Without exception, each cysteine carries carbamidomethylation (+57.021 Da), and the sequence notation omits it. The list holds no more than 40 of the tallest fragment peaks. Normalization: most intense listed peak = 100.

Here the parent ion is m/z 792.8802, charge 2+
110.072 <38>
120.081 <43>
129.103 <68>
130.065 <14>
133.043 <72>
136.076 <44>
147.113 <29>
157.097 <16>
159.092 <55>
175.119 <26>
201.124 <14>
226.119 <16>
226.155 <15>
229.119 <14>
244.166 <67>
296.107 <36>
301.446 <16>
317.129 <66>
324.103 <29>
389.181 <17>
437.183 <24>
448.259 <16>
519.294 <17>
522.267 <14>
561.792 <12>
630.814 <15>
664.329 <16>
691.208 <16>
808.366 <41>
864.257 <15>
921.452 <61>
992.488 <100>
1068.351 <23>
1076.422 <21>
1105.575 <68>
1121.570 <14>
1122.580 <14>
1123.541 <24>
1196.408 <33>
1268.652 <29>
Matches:
* GVCYLALCEAGFPK | confident
Mass error: -1.1 ppm
Backbone bonds with an ion: 10 of 13
Protein match: Vesicle-trafficking protein SEC22b-A (sec22ba, Q7ZV15)
Residues: 68-81
Organism: Danio rerio
Order not shown by the fragments: G1-V2, C8-E9, G11-F12
Interpreted peaks:
m/z 147.113: y1
m/z 244.166: y2
m/z 448.259: y4
m/z 519.294: y5
m/z 808.366: y7
m/z 921.452: y8
m/z 992.488: y9
m/z 1105.575: y10
m/z 157.097: b2
m/z 317.129: b3
m/z 226.155: y2-H2O
m/z 129.103: a2
m/z 296.107: CY-CO internal
m/z 324.103: CY internal
m/z 437.183: CYL internal
m/z 120.081: imm F
m/z 133.043: imm C(cam)
m/z 136.076: imm Y

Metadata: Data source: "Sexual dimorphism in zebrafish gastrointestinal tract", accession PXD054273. Sample: Danio rerio. Conditions of this sample: material: gastrointestinal tract. Peptides were produced with trypsin as the protease. Spectra from Q Exactive HF, fragmentation method HCD.